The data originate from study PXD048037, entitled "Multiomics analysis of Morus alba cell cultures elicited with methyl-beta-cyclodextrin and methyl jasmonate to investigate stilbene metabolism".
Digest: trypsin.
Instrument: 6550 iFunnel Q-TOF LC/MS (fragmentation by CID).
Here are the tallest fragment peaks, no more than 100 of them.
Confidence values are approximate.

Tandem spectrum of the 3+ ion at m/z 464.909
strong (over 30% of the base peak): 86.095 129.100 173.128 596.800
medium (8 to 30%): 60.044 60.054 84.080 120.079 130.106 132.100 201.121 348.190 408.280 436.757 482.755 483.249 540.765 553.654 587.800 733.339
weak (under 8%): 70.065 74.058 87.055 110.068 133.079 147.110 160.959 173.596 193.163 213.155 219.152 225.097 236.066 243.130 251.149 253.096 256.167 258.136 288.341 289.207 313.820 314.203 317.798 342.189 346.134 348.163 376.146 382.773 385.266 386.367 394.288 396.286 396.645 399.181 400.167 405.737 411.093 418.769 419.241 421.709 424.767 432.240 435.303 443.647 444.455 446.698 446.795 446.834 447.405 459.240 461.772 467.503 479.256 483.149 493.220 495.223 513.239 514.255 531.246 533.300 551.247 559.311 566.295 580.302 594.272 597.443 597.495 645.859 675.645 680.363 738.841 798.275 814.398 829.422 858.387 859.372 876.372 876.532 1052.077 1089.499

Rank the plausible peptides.
SLLDHFFTDLGK (confidence 98%)

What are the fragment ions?
432.240 is y4, 533.300 is y5, 680.363 is y6, 482.755 is y8++, 596.800 is y10++, 201.121 is b2, 314.203 is b3, 566.295 is b5, 531.246 is y9-H2O++, 587.800 is y10-H2O++, 421.709 is b7-H2O++, 60.044 is a1, 173.128 is a2, 459.240 is p-NH3+++, 84.080 is immonium K-NH3, 86.095 is immonium L/I, 110.068 is immonium H, 120.079 is immonium F

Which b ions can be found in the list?
b2, b3 and b5.